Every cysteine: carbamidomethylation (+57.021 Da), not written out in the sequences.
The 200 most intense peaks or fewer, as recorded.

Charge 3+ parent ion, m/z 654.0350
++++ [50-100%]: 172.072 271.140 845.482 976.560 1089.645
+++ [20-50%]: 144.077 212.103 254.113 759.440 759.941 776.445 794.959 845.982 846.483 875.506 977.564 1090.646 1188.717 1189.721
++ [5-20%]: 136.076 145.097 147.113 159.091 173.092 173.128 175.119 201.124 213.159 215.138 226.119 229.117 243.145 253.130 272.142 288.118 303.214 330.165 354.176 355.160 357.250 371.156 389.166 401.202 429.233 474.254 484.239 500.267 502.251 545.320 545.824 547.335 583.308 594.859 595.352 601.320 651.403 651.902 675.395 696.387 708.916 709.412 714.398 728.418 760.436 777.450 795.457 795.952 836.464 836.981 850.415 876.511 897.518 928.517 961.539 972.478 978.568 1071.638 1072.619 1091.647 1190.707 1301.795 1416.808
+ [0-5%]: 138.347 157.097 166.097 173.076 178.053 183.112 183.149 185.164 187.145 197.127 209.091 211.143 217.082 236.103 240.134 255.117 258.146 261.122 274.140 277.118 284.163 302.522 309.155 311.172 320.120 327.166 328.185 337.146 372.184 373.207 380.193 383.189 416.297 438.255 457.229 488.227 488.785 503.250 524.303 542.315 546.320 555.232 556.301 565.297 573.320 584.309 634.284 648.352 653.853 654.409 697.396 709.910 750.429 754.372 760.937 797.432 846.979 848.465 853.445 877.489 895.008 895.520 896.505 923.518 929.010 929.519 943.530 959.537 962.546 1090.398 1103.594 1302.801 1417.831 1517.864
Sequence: NGVTATDLVLTVTQMLRK
Estimated probability: 99%
Modifications: none | Molecular formula: C84H150N24O27S | Theoretical neutral mass: 1959.0823 Da | Error: +0.4 ppm | Bonds covered: 17 of 17
Fragment annotation: {"147.113": "y1", "303.214": "y2", "416.297": "y3", "547.335": "y4", "675.395": "y5", "776.445": "y6", "875.506": "y7", "438.255": "y7^2", "976.560": "y8", "488.785": "y8^2", "1089.645": "y9", "545.320": "y9^2", "1188.717": "y10", "594.859": "y10^2", "1301.795": "y11", "651.403": "y11^2", "1416.808": "y12", "708.916": "y12^2", "1517.864": "y13", "759.440": "y13^2", "794.959": "y14^2", "845.482": "y15^2", "895.008": "y16^2", "923.518": "y17^2", "172.072": "b2", "271.140": "b3", "372.184": "b4", "959.537": "y8-NH3", "1071.638": "y9-H2O", "1072.619": "y9-NH3", "750.429": "y13-H2O^2", "836.464": "y15-H2O^2", "253.130": "b3-H2O", "254.113": "b3-NH3", "354.176": "b4-H2O", "355.160": "b4-NH3", "754.372": "b8-H2O", "853.445": "b9-H2O", "144.077": "a2", "243.145": "a3", "648.352": "p-NH3^3", "145.097": "internal TA-CO", "157.097": "internal GV", "173.092": "internal TA", "173.128": "internal VT-CO", "183.112": "internal VT-H2O", "185.164": "internal LV-CO", "187.145": "internal LT-CO", "197.127": "internal LT-H2O", "201.124": "internal VT", "213.159": "internal LV", "215.138": "internal LT", "217.082": "internal TD", "229.117": "internal DL", "240.134": "internal GVT-H2O", "258.146": "internal GVT", "274.140": "internal TAT", "288.118": "internal ATD", "328.185": "internal DLV", "330.165": "internal TDL", "373.207": "internal VTAT", "389.166": "internal TATD", "401.202": "internal ATDL", "429.233": "internal TDLV", "173.076": "b2 isotope", "255.117": "b3-NH3 isotope", "272.142": "b3 isotope", "545.824": "y9^2 isotope", "651.902": "y11^2 isotope", "709.412": "y12^2 isotope", "709.910": "y12^2 2nd isotope", "759.941": "y13^2 isotope", "760.436": "y13^2 2nd isotope", "760.937": "y13^2 3rd isotope", "777.450": "y6 isotope", "795.457": "y14^2 isotope", "795.952": "y14^2 2nd isotope", "845.982": "y15^2 isotope", "846.483": "y15^2 2nd isotope", "846.979": "y15^2 3rd isotope", "876.511": "y7 isotope", "977.564": "y8 isotope", "978.568": "y8 2nd isotope", "1090.646": "y9 isotope", "1091.647": "y9 2nd isotope", "1189.721": "y10 isotope", "1302.801": "y11 isotope"}

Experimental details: Cleaved with trypsin. Run on Q Exactive HF.